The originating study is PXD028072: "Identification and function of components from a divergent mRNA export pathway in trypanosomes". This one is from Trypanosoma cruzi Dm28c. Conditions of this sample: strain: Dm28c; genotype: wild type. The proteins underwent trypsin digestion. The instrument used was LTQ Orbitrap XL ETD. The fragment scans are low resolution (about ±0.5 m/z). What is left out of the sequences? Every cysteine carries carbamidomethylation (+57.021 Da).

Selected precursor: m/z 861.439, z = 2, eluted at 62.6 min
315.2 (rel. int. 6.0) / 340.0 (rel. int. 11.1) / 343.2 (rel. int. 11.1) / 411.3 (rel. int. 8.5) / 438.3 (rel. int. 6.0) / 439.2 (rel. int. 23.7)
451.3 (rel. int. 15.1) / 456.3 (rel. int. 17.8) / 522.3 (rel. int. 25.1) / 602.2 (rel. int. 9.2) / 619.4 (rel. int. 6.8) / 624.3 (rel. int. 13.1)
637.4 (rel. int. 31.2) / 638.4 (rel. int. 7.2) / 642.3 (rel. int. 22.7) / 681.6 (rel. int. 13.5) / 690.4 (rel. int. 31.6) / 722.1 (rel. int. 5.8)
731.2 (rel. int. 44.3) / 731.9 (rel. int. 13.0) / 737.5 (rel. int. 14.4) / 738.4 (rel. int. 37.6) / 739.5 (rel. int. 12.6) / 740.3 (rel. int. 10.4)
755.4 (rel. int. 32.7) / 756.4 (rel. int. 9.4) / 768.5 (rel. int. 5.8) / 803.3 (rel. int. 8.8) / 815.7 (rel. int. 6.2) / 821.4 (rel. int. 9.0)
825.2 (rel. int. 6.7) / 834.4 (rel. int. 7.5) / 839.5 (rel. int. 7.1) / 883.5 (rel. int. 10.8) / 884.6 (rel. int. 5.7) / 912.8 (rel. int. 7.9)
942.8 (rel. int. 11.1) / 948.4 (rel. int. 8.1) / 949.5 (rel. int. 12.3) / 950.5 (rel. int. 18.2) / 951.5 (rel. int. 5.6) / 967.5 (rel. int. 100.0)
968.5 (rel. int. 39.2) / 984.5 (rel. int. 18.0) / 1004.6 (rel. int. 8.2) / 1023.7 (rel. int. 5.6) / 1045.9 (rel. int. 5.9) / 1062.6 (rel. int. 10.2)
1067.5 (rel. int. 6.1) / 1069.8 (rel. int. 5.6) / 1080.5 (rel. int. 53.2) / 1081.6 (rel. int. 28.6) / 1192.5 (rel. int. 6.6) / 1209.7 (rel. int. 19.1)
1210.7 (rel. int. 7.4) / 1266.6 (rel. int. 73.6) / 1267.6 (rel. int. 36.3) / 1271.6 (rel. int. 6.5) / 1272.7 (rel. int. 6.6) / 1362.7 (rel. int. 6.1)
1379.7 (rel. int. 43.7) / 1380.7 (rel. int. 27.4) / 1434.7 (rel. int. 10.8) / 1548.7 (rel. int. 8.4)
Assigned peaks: 451.3 [y3 +YLR]; 522.3 [y4 +A]; 637.4 [y5 +D]; 738.4 [y6 +T]; 839.5 [y7 +T]; 967.5 [y8 +Q]; 1080.5 [y9 +I]; 1209.7 [y10 +E]; 1266.6 [y11 +G]; 1379.7 [y12 +L]; 690.4 [y12²⁺]; 768.5 [y14²⁺ +GV]; 343.2 [b4]; 456.3 [b5 +L]; 642.3 [b7 +GE]; 755.4 [b8 +I]; 883.5 [b9 +Q]; 984.5 [b10 +T]; 1271.6 [b13 +TDA]; 1434.7 [b14 +Y]; 619.4 [y5-H2O]; 821.4 [y7-H2O]; 949.5 [y8-H2O]; 950.5 [y8-NH3]; 1062.6 [y9-H2O]; 1192.5 [y10-NH3]; 1362.7 [y12-NH3]; 681.6 [y12-H2O²⁺]; 438.3 [b5-H2O]; 624.3 [b7-H2O]; 737.5 [b8-H2O]; 1067.5 [b11-H2O]; 315.2 [a4]; 638.4 [y5 iso1]; 739.5 [y6 iso1]; 756.4 [b8 iso1]; 884.6 [b9 iso1]; 951.5 [y8-NH3 iso1]; 968.5 [y8 iso1]; 1081.6 [y9 iso1]; 1210.7 [y10 iso1]; 1267.6 [y11 iso1]; 1380.7 [y12 iso1]
Match: DAGVLGEIQTTDAYLR 99%
Mods: none | Molecular formula: C74H120N20O27 | Explained intensity: 80% | Backbone bonds with an ion: 12 of 15 | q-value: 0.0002 | Neutral mass: 1720.863 Da | Order taken from the database: D1-A2, G3-V4, L15-R16